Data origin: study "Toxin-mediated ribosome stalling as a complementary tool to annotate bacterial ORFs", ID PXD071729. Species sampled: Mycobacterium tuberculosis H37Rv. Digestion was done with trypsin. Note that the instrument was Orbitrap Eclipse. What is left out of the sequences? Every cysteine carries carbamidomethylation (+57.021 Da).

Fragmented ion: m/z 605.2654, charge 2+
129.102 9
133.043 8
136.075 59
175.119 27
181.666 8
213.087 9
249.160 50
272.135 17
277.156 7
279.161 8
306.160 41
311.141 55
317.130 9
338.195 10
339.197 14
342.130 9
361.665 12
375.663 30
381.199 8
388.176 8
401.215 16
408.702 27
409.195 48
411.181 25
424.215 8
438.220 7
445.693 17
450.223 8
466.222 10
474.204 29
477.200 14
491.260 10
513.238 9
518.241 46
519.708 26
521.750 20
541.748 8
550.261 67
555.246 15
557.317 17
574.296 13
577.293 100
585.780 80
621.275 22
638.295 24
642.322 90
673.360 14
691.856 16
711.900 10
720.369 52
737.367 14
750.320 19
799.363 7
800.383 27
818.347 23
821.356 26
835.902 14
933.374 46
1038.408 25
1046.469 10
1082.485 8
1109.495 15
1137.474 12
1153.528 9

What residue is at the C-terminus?
That is arginine (R).

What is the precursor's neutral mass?
Evaluating 2 × (m/z − 1.00728) gives 1208.516 Da.

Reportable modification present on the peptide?
Nope.

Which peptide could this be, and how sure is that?
YLDGQDPDMR
Confidence in the match: 99%

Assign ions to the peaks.
175.119 = y1; 306.160 = y2; 518.241 = y4; 818.347 = y7; 933.374 = y8; 1046.469 = y9; 277.156 = b2; 249.160 = a2; 136.075 = immonium Y
Probable co-eluting peptide: RDHPDEACGVLAGPEGSDRPER (4+, m/z 605.78): 272.135 = b2; 401.215 = y3; 409.195 = b3; 557.317 = y4; 621.275 = b5; 750.320 = b6; 821.356 = b7; 1038.408 = b9; 1137.474 = b10